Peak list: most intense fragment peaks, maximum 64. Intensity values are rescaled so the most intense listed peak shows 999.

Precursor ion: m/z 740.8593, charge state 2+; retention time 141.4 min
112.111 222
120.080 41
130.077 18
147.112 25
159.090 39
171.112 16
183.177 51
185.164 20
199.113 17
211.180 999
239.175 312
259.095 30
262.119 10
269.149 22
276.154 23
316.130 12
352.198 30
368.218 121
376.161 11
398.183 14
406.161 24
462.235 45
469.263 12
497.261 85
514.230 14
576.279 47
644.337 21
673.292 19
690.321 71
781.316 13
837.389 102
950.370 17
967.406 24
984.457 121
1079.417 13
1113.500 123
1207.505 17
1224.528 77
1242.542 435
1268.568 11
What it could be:
1. [Delta:H(2)C(2)]-VIEEFFNNWEK: fair
Interpreted peaks: 120.080 = F immonium | 147.112 = y1 | 159.090 = W immonium | 211.180 = a2 | 239.175 = b2 | 262.119 = internal FN | 276.154 = y2 | 316.130 = internal WE | 368.218 = b3 | 376.161 = internal FNN | 406.161 = internal EEF | 462.235 = y3 | 469.263 = a4 | 497.261 = b4 | 576.279 = y4 | 673.292 = y5-17 | 690.321 = y5 | 837.389 = y6 | 984.457 = y7 | 1113.500 = y8 | 1224.528 = y9-18 | 1242.542 = y9

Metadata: The origin of the sample is Heligmosomoides polygyrus bakeri. Conditions of this sample: material: excretory-secretory products; time: L4 stage (6 days post infection). Peptides were generated by digestion with trypsin. The instrument used was LTQ Orbitrap Elite.